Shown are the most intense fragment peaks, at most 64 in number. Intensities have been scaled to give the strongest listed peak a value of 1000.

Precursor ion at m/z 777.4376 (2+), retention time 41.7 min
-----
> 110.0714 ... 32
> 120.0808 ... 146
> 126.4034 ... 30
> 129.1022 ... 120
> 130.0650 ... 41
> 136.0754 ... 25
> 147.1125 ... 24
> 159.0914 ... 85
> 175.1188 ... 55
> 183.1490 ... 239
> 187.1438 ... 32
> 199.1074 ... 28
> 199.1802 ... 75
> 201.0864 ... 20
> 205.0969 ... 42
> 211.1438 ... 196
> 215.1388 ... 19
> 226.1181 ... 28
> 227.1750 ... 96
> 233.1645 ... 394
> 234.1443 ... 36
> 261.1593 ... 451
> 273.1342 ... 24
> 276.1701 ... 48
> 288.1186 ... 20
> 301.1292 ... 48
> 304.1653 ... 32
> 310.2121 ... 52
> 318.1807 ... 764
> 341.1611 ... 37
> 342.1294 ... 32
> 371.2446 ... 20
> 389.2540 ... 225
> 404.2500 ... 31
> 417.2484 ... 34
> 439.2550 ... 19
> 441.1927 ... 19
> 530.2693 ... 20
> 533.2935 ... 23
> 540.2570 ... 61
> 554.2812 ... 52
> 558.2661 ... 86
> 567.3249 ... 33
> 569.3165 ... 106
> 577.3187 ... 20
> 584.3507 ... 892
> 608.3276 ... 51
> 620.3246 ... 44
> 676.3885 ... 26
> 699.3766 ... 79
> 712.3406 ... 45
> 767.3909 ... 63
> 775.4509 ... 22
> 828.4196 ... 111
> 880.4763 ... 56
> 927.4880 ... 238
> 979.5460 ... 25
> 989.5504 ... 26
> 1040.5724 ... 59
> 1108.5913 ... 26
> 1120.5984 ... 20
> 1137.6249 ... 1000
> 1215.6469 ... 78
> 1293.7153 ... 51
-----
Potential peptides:
  LFGVPIVEDPQLAR, 99%
Mods: none
Molecular formula: C72H116N18O20
Precursor mass error: -0.4 ppm
Share of listed intensity explained: 77%
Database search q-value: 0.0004
Organism: Coprothermobacter proteolyticus
Observed mass: 1552.861 Da
Residues whose order the peaks leave open: L1-F2, P10-A13
Annotated peaks: 120.0808 immonium F | 175.1188 y1 | 183.1490 internal PI-CO | 205.0969 internal FG | 211.1438 internal PI | 226.1181 internal PQ | 233.1645 a2 | 261.1593 b2 | 304.1653 internal FGV | 310.2121 internal VPI | 318.1807 b3 | 342.1294 internal EDP | 389.2540 a4 | 417.2484 b4 | 439.2550 internal PIVE | 554.2812 internal PIVED | 567.3249 y5-NH3 | 569.3165 y10^2 | 584.3507 y5 | 699.3766 y6 | 828.4196 y7 | 927.4880 y8 | 1040.5724 y9 | 1120.5984 y10-NH3 | 1137.6249 y10 | 1293.7153 y12

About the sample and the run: Sample details: organism: SEM1b microbial consortium (Ruminiclostridium thermocellum, Coprothermobacter proteolyticus, Methanothermobacter thermautotrophicus and others); material: cells from culture; medium: spruce cellulose medium; time: 13 h. The protease used was trypsin. Precursors were fragmented using HCD; instrument: Q Exactive.